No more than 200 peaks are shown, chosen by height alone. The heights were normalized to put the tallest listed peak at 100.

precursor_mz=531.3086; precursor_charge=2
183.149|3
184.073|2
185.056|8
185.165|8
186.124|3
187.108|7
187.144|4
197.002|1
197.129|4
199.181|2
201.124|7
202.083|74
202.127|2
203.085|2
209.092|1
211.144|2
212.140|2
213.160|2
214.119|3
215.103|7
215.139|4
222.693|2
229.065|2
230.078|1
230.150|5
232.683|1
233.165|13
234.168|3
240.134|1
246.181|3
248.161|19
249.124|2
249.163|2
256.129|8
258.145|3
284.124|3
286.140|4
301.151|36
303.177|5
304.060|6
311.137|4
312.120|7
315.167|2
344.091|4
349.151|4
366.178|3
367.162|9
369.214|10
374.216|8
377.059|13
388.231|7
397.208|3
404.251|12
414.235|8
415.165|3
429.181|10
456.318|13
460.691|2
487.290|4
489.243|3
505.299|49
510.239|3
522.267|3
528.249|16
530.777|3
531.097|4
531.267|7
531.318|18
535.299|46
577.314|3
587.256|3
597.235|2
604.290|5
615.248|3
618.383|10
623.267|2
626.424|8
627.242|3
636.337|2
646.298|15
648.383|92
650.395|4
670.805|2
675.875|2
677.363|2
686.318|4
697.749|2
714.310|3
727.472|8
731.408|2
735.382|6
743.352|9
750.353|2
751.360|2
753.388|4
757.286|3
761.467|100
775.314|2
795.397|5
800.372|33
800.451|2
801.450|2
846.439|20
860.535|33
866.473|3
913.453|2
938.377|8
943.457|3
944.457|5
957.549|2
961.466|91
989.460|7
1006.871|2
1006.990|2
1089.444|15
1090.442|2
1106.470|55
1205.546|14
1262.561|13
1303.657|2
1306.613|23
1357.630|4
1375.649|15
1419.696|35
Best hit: SNVLLFNVR (near certain, 99%)
Monoisotopic mass: 1060.6029 Da; Backbone bonds with an ion: 5 of 8; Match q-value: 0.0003; Organism: Saccharomyces cerevisiae; Measured neutral mass: 1060.603 Da
Annotated peaks: y6 761.467 | y5 648.383 | b2 202.083 | y4 535.299 | b3 301.151 | y7 860.535 | b2-NH3 185.056 | b4 414.235 | y3 388.231 | b4-NH3 397.208 | b3-NH3 284.124 | y8-NH3 957.549 | b2 isotope 203.085 | b2-H2O 184.073

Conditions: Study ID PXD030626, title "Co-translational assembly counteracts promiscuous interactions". The sample was obtained from Saccharomyces cerevisiae. Conditions of this sample: material: affinity pull-down eluate. For digestion, trypsin was used. Instrument used: Orbitrap Fusion Lumos. Where isotope peaks gave a fragment's charge, it was converted to its singly charged m/z.